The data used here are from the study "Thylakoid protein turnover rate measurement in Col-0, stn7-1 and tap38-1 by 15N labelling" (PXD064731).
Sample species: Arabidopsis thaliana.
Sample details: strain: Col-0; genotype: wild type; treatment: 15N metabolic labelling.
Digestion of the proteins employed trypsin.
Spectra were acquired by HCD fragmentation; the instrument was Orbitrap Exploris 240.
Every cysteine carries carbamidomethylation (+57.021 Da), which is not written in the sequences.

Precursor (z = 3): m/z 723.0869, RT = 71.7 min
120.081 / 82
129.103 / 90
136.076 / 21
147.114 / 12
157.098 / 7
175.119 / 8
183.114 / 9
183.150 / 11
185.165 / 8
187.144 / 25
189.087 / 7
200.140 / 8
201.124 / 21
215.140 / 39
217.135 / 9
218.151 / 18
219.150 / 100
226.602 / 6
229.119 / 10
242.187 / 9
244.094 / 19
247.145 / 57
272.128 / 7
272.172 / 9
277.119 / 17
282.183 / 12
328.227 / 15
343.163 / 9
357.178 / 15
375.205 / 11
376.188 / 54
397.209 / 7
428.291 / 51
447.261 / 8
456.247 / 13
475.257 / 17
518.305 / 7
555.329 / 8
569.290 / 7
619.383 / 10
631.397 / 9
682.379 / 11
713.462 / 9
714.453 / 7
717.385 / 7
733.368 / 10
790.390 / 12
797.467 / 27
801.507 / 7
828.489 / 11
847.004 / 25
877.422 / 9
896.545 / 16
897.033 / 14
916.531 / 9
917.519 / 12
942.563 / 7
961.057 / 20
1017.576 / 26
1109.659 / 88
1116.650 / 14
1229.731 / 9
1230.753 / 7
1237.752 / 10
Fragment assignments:
y1: 147.11
y2: 218.15
y4: 428.29
y7: 713.46
y8: 828.49
y11: 1109.66
y11 2+: 555.33
y12: 1237.75
y12 2+: 619.38
y16 2+: 797.47
y17 2+: 847.00
y18 2+: 896.55
y19 2+: 961.06
b2: 247.15
b3: 376.19
b4: 475.26
y1-H2O: 129.10
y2-H2O: 200.14
y2-NH3: 201.12
a2: 219.15
a4: 447.26
int VG: 157.10
int Q(deam)V: 229.12
int LK: 242.19
int GDA: 244.09
int VGD: 272.13
int FQ(deam): 277.12
int PAL: 282.18
int VGDA: 343.16
int GDAL: 357.18
int PALD: 397.21
Imm-F: 120.08
Possible sequences:
* VFQ(deam)VVGDALKPALDTALPIAK [98%]
Modified residues: deamidation on Q3 | Elemental formula: C101H167N23O29 | Precursor mass error: +4.1 ppm | Explained intensity: 70% | Cleavages seen: 11 of 20 | Order not shown by the fragments: V1-F2, G6-L9, P11-L13, T15-L17, P18-I19